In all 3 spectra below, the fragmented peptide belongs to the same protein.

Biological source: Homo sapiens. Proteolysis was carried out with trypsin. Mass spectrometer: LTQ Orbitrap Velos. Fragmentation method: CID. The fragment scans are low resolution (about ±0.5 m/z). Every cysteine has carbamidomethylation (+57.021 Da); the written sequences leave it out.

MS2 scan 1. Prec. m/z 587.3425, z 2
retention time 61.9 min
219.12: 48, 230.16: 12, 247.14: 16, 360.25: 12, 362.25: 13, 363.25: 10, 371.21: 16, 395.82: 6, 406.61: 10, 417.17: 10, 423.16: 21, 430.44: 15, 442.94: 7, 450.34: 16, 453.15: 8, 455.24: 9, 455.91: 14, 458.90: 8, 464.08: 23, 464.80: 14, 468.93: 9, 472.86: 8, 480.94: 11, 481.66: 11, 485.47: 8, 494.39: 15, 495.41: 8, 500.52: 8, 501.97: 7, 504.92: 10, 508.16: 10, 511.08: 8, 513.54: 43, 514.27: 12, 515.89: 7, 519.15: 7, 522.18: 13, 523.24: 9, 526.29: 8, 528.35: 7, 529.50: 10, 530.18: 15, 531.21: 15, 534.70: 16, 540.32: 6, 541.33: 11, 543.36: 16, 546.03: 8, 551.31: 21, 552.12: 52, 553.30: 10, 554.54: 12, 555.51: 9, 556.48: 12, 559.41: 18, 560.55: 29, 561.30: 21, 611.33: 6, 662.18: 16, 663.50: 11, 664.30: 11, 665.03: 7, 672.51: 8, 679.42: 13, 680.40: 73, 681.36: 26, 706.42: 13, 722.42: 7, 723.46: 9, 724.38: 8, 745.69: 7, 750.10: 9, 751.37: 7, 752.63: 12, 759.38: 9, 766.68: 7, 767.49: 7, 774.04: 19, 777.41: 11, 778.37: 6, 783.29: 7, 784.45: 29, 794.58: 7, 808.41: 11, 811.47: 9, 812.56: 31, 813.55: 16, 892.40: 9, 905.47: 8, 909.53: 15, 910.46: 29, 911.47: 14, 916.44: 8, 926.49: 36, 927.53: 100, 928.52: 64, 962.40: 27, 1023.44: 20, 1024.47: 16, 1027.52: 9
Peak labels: 219.12 = a2, 247.14 = b2, 362.25 = b3, 450.34 = y3, 494.39 = b4, 561.30 = y4-H2O, 680.40 = y5, 681.36 = y5 iso1, 706.42 = b6-H2O, 794.58 = y6-H2O, 812.56 = y6, 813.55 = y6 iso1, 892.40 = b7-H2O, 909.53 = y7-H2O, 910.46 = b7, 911.47 = b7 iso1, 927.53 = y7, 928.52 = y7 iso1
Best hit: FVDK[+4.0251]TEWIK[+4.0251] [confident, 99%]

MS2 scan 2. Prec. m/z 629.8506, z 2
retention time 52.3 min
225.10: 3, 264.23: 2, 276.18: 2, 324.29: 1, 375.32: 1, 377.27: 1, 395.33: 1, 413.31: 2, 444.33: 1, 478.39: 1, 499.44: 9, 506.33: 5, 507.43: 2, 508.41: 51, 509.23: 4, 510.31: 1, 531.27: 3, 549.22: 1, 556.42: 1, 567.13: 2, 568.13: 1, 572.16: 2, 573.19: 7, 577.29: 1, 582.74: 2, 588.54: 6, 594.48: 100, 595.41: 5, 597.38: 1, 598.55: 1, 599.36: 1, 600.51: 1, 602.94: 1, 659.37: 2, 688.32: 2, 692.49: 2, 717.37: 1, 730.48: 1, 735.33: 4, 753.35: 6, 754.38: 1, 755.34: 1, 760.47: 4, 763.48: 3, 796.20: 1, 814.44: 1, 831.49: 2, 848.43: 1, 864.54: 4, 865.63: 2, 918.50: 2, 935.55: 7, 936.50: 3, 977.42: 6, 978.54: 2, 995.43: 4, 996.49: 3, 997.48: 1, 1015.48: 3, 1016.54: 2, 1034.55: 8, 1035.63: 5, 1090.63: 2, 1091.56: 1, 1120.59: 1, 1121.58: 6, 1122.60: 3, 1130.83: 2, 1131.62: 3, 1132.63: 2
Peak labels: 225.10 = b2, 506.33 = y4, 507.43 = y4 iso1, 567.13 = b6, 735.33 = b8-H2O, 753.35 = b8, 754.38 = b8 iso1, 763.48 = y7, 864.54 = y8, 865.63 = y8 iso1, 918.50 = y9-NH3, 935.55 = y9, 936.50 = y9 iso1, 977.42 = b10-H2O, 978.54 = b10-H2O iso1, 995.43 = b10, 1034.55 = y10, 1035.63 = y10 iso1, 1090.63 = b11-H2O, 1091.56 = b11-H2O iso1, 1121.58 = y11, 1122.60 = y11 iso1
Best hit: HSVATAADLELK[+4.0251] [confident, 99%]

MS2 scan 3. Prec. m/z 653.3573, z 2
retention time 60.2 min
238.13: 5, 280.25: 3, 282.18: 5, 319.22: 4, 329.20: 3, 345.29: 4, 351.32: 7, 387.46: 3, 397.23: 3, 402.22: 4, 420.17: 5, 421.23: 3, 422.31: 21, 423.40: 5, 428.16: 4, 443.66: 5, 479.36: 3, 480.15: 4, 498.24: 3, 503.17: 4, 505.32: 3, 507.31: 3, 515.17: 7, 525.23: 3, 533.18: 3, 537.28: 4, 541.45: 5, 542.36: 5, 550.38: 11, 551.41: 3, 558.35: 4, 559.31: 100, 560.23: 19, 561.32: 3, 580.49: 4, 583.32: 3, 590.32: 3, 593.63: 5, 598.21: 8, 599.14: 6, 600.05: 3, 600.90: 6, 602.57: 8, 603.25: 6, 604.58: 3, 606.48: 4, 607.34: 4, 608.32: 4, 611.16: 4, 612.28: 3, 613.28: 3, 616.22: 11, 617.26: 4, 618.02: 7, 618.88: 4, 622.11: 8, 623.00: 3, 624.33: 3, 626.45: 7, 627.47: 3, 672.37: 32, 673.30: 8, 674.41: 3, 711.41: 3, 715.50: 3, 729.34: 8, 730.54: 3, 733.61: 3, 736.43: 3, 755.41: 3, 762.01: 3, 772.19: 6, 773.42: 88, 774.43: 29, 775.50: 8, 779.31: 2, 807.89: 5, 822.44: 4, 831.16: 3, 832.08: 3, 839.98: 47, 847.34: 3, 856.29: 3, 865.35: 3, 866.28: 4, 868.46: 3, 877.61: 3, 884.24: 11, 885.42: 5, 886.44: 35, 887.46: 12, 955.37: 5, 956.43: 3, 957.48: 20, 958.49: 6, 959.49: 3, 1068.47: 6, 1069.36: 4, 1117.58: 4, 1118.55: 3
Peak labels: 238.13 = y2, 351.32 = y3, 420.17 = b4, 422.31 = y4, 423.40 = y4 iso1, 515.17 = b5-H2O, 533.18 = b5, 550.38 = y10-H2O^2, 559.31 = y5, 560.23 = y5 iso1, 616.22 = b6-H2O, 617.26 = b6-H2O iso1, 672.37 = y6, 673.30 = y6 iso1, 729.34 = b7-H2O, 730.54 = b7-H2O iso1, 755.41 = y7-H2O, 773.42 = y7, 774.43 = y7 iso1, 868.46 = y8-H2O, 884.24 = b8, 885.42 = b8 iso1, 886.44 = y8, 887.46 = y8 iso1, 955.37 = b9, 956.43 = b9 iso1, 957.48 = y9, 958.49 = y9 iso1, 1068.47 = b10, 1069.36 = b10 iso1, 1117.58 = y10, 1118.55 = y10 iso1
Best hit: TSCALTIHAIGR[+6.0201] [confident, 99%]

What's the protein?
Proteasome adapter and scaffold protein ECM29 (ECPAS, Q5VYK3).